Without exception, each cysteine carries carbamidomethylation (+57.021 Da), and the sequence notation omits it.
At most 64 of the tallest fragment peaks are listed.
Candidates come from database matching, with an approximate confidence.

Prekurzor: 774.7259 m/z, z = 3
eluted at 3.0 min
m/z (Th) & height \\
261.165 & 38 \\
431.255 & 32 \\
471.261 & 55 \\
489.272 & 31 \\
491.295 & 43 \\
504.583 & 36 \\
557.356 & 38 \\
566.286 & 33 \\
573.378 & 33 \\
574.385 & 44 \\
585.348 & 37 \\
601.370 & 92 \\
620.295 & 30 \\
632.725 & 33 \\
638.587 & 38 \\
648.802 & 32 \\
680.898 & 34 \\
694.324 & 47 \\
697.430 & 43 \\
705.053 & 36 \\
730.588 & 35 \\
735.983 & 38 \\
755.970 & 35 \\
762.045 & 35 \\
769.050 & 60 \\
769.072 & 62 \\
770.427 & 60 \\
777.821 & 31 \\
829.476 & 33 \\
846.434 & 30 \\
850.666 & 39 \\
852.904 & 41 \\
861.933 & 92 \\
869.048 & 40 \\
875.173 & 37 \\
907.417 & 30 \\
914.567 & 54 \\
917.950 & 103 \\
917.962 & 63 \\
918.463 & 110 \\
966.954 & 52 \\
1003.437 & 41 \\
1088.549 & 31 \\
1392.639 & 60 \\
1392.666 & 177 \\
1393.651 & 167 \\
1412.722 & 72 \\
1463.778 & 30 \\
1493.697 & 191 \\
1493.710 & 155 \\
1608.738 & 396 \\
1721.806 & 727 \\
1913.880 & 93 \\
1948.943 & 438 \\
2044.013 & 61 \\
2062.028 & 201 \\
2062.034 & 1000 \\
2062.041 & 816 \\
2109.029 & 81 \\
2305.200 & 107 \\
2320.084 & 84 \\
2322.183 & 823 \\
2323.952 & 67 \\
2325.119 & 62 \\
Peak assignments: 1392.67 [y12], 1493.70 [y13], 1608.74 [y14], 1721.81 [y15], 917.95 [y16²⁺], 1948.94 [y17], 2062.03 [y18], 601.37 [b5], 829.48 [b7], 852.90 [y15-NH3²⁺], 471.26 [b4-NH3], 697.43 [b6-NH3], 2044.01 [b18-NH3], 573.38 [a5], 769.05 [precursor-NH3³⁺], 2322.18 [precursor]
Possible sequences:
1) FILNLIDTPGHVDFSYEVSR | 90%
Chemical formula: C107H160N26O32; Error: -5.7 ppm; Explained intensity: 45%; Observed mass: 2321.156 Da; Order taken from the database: F1-I2, P9-R20

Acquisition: Taxonomy: Chryseobacterium nematophagum. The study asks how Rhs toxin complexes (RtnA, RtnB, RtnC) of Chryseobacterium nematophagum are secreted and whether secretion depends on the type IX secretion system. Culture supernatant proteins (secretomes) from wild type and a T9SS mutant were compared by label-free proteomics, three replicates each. Sample conditions: material: culture supernatant (secreted proteins); time: overnight culture; extract: TCA precipitation. Proteolysis: trypsin. Data were collected on timsTOF HT.